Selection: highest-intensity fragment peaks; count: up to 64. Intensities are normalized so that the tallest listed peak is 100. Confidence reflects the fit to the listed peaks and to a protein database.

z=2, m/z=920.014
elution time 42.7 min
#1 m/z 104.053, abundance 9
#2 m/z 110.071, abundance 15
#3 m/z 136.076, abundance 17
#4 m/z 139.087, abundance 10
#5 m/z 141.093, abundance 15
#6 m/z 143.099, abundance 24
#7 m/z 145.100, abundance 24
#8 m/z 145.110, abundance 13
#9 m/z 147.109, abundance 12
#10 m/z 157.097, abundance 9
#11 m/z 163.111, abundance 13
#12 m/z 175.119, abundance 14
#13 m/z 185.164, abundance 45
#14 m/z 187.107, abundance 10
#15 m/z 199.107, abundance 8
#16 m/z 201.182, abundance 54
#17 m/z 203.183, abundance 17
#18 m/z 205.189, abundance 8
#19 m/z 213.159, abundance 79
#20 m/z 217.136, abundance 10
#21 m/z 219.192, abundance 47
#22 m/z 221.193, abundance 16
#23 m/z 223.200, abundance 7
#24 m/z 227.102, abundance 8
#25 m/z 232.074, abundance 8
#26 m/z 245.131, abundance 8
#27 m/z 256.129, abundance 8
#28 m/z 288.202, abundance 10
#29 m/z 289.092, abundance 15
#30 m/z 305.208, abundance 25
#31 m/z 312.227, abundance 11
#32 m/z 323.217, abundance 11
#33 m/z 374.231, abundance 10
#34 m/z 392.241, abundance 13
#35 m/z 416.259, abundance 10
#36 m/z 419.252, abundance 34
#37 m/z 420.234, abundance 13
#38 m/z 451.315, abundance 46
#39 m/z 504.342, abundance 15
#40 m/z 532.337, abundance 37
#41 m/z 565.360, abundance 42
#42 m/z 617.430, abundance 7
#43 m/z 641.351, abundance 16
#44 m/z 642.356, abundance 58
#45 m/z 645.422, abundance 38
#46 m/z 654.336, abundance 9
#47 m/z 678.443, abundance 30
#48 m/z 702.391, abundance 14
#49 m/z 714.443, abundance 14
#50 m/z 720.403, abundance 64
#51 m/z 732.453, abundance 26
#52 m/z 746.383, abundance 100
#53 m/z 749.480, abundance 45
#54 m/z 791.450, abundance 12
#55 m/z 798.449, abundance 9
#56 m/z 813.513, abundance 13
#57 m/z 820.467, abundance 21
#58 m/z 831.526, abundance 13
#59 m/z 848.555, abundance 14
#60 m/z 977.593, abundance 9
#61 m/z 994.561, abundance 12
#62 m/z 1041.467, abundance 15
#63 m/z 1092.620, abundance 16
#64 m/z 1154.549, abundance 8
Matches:
1. VLVSSNFDEVALNK[iTRAQ8plex], probability 99%
Modified residues: an iTRAQ 8-plex tag on K14
Matched intensity: 28%
Residues the ladder does not order: V1-L2, S4-F7
Assigned peaks:
- 185.164: a2
- 213.159: b2
- 312.227: b3
- 451.315: y1
- 565.360: y2
- 678.443: y3
- 732.453: y4-NH3
- 749.480: y4
- 831.526: y5-NH3
- 848.555: y5
- 977.593: y6
- 1092.620: y7

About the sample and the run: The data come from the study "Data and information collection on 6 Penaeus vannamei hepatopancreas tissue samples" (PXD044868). The sample analysed here came from Penaeus vannamei. The proteins underwent trypsin digestion. Instrument of acquisition: Q Exactive HF.